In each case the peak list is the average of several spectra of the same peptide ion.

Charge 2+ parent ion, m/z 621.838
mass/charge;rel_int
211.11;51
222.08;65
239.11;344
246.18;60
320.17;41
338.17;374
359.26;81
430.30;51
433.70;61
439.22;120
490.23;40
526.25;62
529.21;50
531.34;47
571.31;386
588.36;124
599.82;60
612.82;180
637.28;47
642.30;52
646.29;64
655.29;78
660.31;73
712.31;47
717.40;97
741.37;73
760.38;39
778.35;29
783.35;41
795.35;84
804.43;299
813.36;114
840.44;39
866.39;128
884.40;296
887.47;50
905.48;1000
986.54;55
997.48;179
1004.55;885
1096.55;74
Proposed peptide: THVTSEGTALVK, near certain
Chemical formula: C53H91N15O19
Fragment matches: [(211.11, "a2"), (239.11, "b2"), (246.18, "y2"), (320.17, "b3-H2O"), (338.17, "b3"), (359.26, "y3"), (430.30, "y4"), (433.70, "b9-H2O 2+"), (439.22, "b4"), (490.23, "b10-H2O 2+"), (526.25, "b5"), (531.34, "y5"), (571.31, "y11 2+"), (588.36, "y6"), (612.82, "precursor-H2O 2+"), (637.28, "b6-H2O"), (655.29, "b6"), (712.31, "b7"), (717.40, "y7"), (795.35, "b8-H2O"), (804.43, "y8"), (813.36, "b8"), (866.39, "b9-H2O"), (884.40, "b9"), (887.47, "y9-H2O"), (905.48, "y9"), (986.54, "y10-H2O"), (997.48, "b10"), (1004.55, "y10"), (1096.55, "b11")]

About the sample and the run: The biological source of the sample is Zea mays. Note that fragmentation was by CID.